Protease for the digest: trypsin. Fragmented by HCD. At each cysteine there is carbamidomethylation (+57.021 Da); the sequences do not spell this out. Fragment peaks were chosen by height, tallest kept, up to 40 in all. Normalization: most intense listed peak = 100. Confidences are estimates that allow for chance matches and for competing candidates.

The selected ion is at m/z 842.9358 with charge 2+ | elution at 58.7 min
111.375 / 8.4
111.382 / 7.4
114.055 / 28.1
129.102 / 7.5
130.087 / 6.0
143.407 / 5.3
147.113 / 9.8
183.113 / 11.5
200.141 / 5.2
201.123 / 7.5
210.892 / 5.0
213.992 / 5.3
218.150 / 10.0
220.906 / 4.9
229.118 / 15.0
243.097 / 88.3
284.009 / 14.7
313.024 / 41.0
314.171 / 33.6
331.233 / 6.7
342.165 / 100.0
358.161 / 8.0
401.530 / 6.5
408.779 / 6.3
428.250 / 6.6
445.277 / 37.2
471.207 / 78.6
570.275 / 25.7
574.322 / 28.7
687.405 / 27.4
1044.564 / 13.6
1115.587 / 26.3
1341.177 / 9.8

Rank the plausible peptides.
- [Acetyl]-AEVEVADELLENLAK 0.99

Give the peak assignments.
114.055: b1, 129.102: y1-H2O, 130.087: y1-NH3, 147.113: y1, 200.141: y2-H2O, 201.123: y2-NH3, 218.150: y2, 229.118: EV internal, 243.097: b2, 314.171: a3, 331.233: y3, 342.165: b3, 358.161: EVE internal, 428.250: y4-NH3, 445.277: y4, 471.207: b4, 570.275: b5, 574.322: y5, 687.405: y6, 1044.564: y9, 1115.587: y10

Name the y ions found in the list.
y1, y2, y3, y4, y5, y6, y9 and y10.

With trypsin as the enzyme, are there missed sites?
No missed sites.

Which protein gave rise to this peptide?
Golgi to ER traffic protein 4 homolog (GET4, Q7L5D6), residues 96 to 110.